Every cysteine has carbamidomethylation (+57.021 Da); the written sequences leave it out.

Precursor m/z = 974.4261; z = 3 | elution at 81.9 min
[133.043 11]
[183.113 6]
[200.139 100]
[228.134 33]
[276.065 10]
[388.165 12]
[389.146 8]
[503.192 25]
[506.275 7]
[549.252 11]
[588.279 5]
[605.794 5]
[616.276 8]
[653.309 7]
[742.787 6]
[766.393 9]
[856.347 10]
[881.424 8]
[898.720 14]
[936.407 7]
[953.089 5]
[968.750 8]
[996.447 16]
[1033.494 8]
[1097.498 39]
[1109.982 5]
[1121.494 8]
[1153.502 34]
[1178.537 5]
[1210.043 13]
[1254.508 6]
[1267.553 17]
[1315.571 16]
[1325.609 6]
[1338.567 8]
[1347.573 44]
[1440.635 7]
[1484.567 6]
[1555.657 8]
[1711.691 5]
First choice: NICDISCDKFLDDDITDDIM[Oxidation]CAKK
Assignment confidence: 0.99
Modifications: oxidation on M20
Cleavages seen: 16 of 23
Source protein: Alpha-lactalbumin (LALBA, P00709)
Protein's organism: Homo sapiens
Measured neutral mass: 2920.256 Da
Identified fragments: 133.043 = immonium C(cam), 200.139 = a2, 228.134 = b2, 276.065 = int(CD), 388.165 = b3, 389.146 = int(ICD), 503.192 = b4, 506.275 = y4, 549.252 = y9++, 588.279 = a5, 605.794 = y10++, 616.276 = b5, 653.309 = y5, 766.393 = y6, 856.347 = b14++, 881.424 = y7, 898.720 = y22+++, 936.407 = y23+++, 953.089 = precursor-CH4SO+++, 968.750 = precursor-NH3+++, 996.447 = y8, 1033.494 = y9-CH4SO, 1097.498 = y9, 1109.982 = y18++, 1153.502 = y19++, 1210.043 = y20++, 1267.553 = y21++, 1315.571 = y22-CH4SO++, 1325.609 = y11, 1338.567 = y22-H2O++, 1347.573 = y22++, 1440.635 = y12, 1555.657 = y13, 1711.691 = b14

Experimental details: Taxonomy: Homo sapiens. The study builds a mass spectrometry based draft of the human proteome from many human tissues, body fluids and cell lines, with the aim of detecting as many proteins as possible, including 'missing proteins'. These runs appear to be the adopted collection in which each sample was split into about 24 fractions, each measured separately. The protein sample was treated with trypsin for digestion. Fragmentation used: HCD.